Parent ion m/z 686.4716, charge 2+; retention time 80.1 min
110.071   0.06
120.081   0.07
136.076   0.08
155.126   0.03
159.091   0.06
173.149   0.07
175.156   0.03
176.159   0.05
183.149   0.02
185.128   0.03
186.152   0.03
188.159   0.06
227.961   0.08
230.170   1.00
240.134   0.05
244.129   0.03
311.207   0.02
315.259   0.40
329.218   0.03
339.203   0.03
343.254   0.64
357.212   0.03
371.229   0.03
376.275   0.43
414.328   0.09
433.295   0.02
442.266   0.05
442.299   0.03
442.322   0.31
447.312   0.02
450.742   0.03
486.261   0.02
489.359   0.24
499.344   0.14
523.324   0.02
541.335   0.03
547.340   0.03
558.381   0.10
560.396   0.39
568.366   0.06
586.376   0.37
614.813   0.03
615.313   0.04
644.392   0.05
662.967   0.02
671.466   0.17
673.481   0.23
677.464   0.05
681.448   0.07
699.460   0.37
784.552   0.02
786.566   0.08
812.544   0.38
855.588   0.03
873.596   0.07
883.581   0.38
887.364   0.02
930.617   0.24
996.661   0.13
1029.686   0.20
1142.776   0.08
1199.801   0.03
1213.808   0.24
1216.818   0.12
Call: (+229.16)-LVGSIIAIK(+229.16)
How sure: confident, 99%
Runners-up: none
PTMs: a TMT 6/10/11-plex tag on the N-terminus and a TMT 6/10/11-plex tag on K9
Chemical formula: C59[13C]8H120N12[15N]2O15
Monoisotopic mass: 1370.9267 Da
Mass error: +1.4 ppm
Cleavages seen: 8 of 8
Observed mass: 1370.929 Da
Stretches of unproven order: none
Interpreted peaks:
110.071   0.06 n/a
120.081   0.07 n/a
136.076   0.08 n/a
155.126   0.03 n/a
159.091   0.06 n/a
173.149   0.07 n/a
175.156   0.03 n/a
176.159   0.05 n/a
183.149   0.02 n/a
185.128   0.03 int(IA)
186.152   0.03 n/a
188.159   0.06 n/a
227.961   0.08 n/a
230.170   1.00 whole tag
240.134   0.05 n/a
244.129   0.03 int(VGS)
311.207   0.02 n/a
315.259   0.40 a1
329.218   0.03 n/a
339.203   0.03 n/a
343.254   0.64 b1
357.212   0.03 int(VGSI)
371.229   0.03 int(GSII)
376.275   0.43 y1
414.328   0.09 a2
433.295   0.02 n/a
442.266   0.05 n/a
442.299   0.03 n/a
442.322   0.31 b2
447.312   0.02 n/a
450.742   0.03 n/a
486.261   0.02 n/a
489.359   0.24 y2
499.344   0.14 b3
523.324   0.02 n/a
541.335   0.03 n/a
547.340   0.03 n/a
558.381   0.10 a4
560.396   0.39 y3
568.366   0.06 b4-H2O
586.376   0.37 b4
614.813   0.03 n/a
615.313   0.04 n/a
644.392   0.05 n/a
662.967   0.02 n/a
671.466   0.17 a5
673.481   0.23 y4
677.464   0.05 prec-H2O++
681.448   0.07 b5-H2O
699.460   0.37 b5
784.552   0.02 a6
786.566   0.08 y5
812.544   0.38 b6
855.588   0.03 y6-H2O
873.596   0.07 y6
883.581   0.38 b7
887.364   0.02 n/a
930.617   0.24 y7
996.661   0.13 b8
1029.686   0.20 y8
1142.776   0.08 n/a
1199.801   0.03 n/a
1213.808   0.24 n/a
1216.818   0.12 n/a

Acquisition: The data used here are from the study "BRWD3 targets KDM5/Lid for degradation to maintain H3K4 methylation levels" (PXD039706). The sample comes from Drosophila melanogaster. Experimental condition: material: embryos; time: 18-24 h after egg laying; extract: anti-HA immunoprecipitation; mixed conditions: BRWD3-HA IP and Oregon-R control IP, 3 replicates each. Protease for the digest: trypsin. The mass spectrometer used was Orbitrap Fusion, with HCD as the fragmentation method.